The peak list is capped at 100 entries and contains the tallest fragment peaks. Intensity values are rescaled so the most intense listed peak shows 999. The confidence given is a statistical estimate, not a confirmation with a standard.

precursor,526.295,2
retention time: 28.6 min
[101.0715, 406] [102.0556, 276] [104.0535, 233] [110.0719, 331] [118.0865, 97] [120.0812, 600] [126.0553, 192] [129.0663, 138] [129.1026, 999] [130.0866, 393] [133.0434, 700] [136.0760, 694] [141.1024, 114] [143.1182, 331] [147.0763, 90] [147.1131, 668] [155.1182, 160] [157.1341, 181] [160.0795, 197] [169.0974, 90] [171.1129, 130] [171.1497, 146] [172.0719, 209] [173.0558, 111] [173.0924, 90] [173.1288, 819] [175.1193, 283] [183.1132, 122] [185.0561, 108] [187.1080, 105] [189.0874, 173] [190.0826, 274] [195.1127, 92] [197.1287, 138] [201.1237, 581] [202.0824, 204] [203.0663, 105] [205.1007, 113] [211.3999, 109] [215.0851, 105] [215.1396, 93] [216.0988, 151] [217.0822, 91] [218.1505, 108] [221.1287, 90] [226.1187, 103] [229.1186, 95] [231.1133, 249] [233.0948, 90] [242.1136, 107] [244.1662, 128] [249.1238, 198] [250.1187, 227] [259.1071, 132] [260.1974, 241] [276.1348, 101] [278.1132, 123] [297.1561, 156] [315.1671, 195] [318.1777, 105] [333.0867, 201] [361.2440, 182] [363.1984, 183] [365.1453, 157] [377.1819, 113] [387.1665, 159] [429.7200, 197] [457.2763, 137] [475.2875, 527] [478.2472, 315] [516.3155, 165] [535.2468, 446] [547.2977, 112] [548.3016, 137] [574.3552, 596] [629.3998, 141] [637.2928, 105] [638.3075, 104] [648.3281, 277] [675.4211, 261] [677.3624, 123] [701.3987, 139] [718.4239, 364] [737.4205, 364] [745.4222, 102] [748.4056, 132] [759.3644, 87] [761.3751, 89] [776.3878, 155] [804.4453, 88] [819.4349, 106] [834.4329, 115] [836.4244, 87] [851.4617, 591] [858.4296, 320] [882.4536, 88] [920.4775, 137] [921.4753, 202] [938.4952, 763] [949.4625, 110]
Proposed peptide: LSNYVNTLK, probability 99%
Explained intensity: 39% | Protein: Ferritin (LOC116295308, A0A6P8I269) | Position in protein: 199-207 | Precursor neutral mass: 1050.575 Da
Matched peaks: {"y1-18": 129.1026, "y1-17": 130.0866, "imm Y": 136.0760, "y1": 147.1131, "a2": 173.1288, "b2-18": 183.1132, "b2": 201.1237, "y2": 260.1974, "b3-18": 297.1561, "b3": 315.1671, "y3": 361.2440, "internal SNY": 365.1453, "internal NYV": 377.1819, "y4-18": 457.2763, "y4": 475.2875, "y5": 574.3552, "y6": 737.4205, "y7-17": 834.4329, "y7": 851.4617, "y8-18": 920.4775, "y8-17": 921.4753, "y8": 938.4952}

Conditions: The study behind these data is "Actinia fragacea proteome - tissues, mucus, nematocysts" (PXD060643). The analysed material came from Actinia fragacea. Sample conditions: extract: SDT buffer protein extract, trypsin digest. Proteins were digested with trypsin. For these measurements the instrument was Q Exactive HF and fragmentation was done by HCD.